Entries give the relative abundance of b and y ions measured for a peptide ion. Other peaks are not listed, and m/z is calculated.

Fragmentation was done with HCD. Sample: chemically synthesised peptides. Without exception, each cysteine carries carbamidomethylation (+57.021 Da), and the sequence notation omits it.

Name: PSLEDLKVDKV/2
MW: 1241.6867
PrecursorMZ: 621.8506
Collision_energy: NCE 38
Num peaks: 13
118.086 13 y1
185.092 100 b2
246.181 29 y2
298.176 15 b3
361.208 22 y3
542.246 24 b5
588.372 23 y5
701.456 17 y6
816.483 18 y7
945.525 25 y8
997.520 16 b9
1058.609 18 y9
1145.641 34 y10

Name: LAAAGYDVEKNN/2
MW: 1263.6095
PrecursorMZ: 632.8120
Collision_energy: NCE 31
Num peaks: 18
133.061 9 y1
185.128 100 b2
247.104 12 y2
256.166 79 b3
327.203 15 b4
375.199 31 y3
384.224 6 b5
504.241 31 y4
505.233 9 y9(2+)
603.310 18 y5
662.314 4 b7
718.337 31 y6
881.400 14 y7
938.421 48 y8
1009.458 33 y9
1018.520 4 b10
1080.496 23 y10
1151.533 13 y11

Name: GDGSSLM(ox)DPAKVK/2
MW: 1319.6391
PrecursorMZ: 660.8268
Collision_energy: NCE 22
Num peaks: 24
147.113 16 y1
173.056 2 b2
230.077 2 b3
246.181 16 y2
317.109 4 b4
374.276 3 y3
404.141 3 b5
502.776 10 y9(2+)
517.225 5 b6
538.240 3 b11(2+)
542.366 61 y5
546.292 7 y10(2+)
574.803 100 y11(2+)
632.316 4 y12(2+)
657.393 12 y6
664.261 3 b7
779.288 41 b8
804.428 16 y7
876.340 2 b9
917.512 8 y8
947.378 3 b10
1004.544 10 y9
1075.472 10 b11
1174.541 17 b12

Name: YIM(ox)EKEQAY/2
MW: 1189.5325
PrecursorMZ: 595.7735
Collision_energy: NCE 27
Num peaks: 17
182.081 44 y1
253.118 20 y2
277.155 31 b2
381.177 3 y3
424.190 16 b3
457.700 5 y7(2+)
469.718 6 b7(2+)
505.237 15 b8(2+)
514.242 10 y8(2+)
553.233 7 b4
638.314 8 y5
767.357 19 y6
810.370 6 b6
914.392 100 y7
938.429 16 b7
1009.466 22 b8
1027.476 8 y8

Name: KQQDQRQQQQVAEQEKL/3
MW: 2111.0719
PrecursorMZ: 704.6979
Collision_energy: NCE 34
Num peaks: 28
132.102 4 y1
257.161 21 b2
260.197 100 y2
385.219 8 b3
389.239 17 y3
392.707 4 b6(2+)
456.736 8 b7(2+)
500.246 42 b4
517.298 12 y4
520.765 21 b8(2+)
584.794 33 b9(2+)
646.341 12 y5
648.824 71 b10(2+)
698.358 67 b11(2+)
717.378 25 y6
733.877 54 b12(2+)
742.894 4 y12(2+)
784.406 12 b6
798.398 67 b13(2+)
806.924 42 y13(2+)
816.446 8 y7
862.427 38 b14(2+)
864.437 8 y14(2+)
926.948 38 b15(2+)
928.466 29 y15(2+)
992.496 21 y16(2+)
1040.523 8 b8
1168.582 4 b9

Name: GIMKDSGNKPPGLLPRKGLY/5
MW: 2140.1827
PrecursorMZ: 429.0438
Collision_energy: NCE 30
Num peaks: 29
171.113 12 b2
182.081 21 y1
295.165 1 y2
367.221 10 y6(2+)
371.897 3 y10(3+)
404.248 30 y11(3+)
423.763 5 y7(2+)
446.947 1 y12(3+)
480.305 3 y8(2+)
503.968 2 y14(3+)
508.816 9 y9(2+)
514.763 1 b10(2+)
532.979 9 y15(3+)
557.343 80 y10(2+)
563.290 4 b11(2+)
571.321 20 y16(3+)
605.869 100 y11(2+)
614.019 24 y17(3+)
636.383 2 y5
669.916 3 y12(2+)
733.436 47 y6
755.449 3 y14(2+)
798.965 2 y15(2+)
846.520 8 y7
856.478 4 y16(2+)
959.604 2 y8
1016.625 7 y9
1113.678 9 y10
1210.731 3 y11

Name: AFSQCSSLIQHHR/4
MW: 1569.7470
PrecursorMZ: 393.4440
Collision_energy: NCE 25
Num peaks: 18
175.119 27 y1
219.113 42 b2
225.122 8 y3(2+)
289.151 8 y4(2+)
306.145 12 b3
312.178 28 y2
345.693 48 y5(2+)
379.858 3 y9(3+)
402.235 51 y6(2+)
434.203 14 b4
445.751 100 y7(2+)
449.237 43 y3
489.267 98 y8(2+)
569.283 43 y9(2+)
577.295 52 y4
676.828 4 y11(2+)
690.379 33 y5
803.464 3 y6

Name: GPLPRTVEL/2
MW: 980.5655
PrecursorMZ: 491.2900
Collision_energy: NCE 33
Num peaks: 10
132.102 13 y1
155.081 48 b2
268.166 6 b3
521.319 1 b5
617.362 3 y5
622.367 4 b6
714.414 100 y6
721.436 12 b7
827.499 18 y7
850.478 18 b8

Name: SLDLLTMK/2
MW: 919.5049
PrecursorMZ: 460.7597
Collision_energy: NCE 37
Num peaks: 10
147.113 68 y1
201.123 100 b2
278.153 70 y2
316.150 25 b3
379.201 89 y3
429.234 1 b4
492.285 34 y4
605.369 26 y5
720.396 67 y6
833.480 2 y7